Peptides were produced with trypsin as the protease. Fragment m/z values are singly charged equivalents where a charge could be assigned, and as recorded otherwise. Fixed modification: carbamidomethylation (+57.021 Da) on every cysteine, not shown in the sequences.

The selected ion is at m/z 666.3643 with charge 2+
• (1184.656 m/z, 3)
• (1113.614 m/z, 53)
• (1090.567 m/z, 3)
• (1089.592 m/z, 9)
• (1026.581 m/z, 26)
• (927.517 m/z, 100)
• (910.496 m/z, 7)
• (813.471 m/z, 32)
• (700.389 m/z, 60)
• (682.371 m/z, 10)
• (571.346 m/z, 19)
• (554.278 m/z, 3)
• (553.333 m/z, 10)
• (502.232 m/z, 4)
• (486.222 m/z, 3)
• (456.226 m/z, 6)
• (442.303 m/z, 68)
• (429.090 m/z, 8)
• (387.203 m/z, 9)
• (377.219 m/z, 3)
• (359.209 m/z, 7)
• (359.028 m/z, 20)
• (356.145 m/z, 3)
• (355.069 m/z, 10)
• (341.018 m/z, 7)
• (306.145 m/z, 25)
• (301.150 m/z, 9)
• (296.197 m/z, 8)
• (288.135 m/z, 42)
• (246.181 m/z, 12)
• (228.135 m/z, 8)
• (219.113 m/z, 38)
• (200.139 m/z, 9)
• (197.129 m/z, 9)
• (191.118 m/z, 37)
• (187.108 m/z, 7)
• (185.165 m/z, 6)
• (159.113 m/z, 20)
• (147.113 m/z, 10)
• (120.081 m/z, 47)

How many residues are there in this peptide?
Number of residues: 12.

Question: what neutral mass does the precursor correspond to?
Neutral mass: 1330.714 Da; formula: (m/z − 1.00728) × 2.

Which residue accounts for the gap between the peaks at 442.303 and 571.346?
Gap: 129.043 | Match: glutamate (E) | Residue mass: 129.043

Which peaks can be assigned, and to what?
147.113 (y_1 +K), 246.181 (y_2 +V), 442.303 (y_4 +PV), 571.346 (y_5 +E), 700.389 (y_6 +E), 813.471 (y_7 +I), 927.517 (y_8 +N), 1026.581 (y_9 +V), 1113.614 (y_10 +S), 1184.656 (y_11 +A), 219.113 (b_2 +FA), 306.145 (b_3 +S), 553.333 (y_5-H2O), 910.496 (y_8-NH3), 288.135 (b_3-H2O), 387.203 (b_4-H2O), 502.232 (b_5-NH3), 191.118 (a_2), 159.113 (internal SV-CO), 187.108 (internal SV), 197.129 (internal PV), 200.139 (internal NI-CO), 228.135 (internal NI), 296.197 (internal PVV), 301.150 (internal SVN), 356.145 (internal EEP), 486.222 (internal NIEE), 120.081 (imm. F)

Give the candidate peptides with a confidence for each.
FASVNIEEPVVK (very strong)

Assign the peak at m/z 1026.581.
m/z 1026.581 = y_9; the last 9 residues (VNIEEPVVK), charge 1+.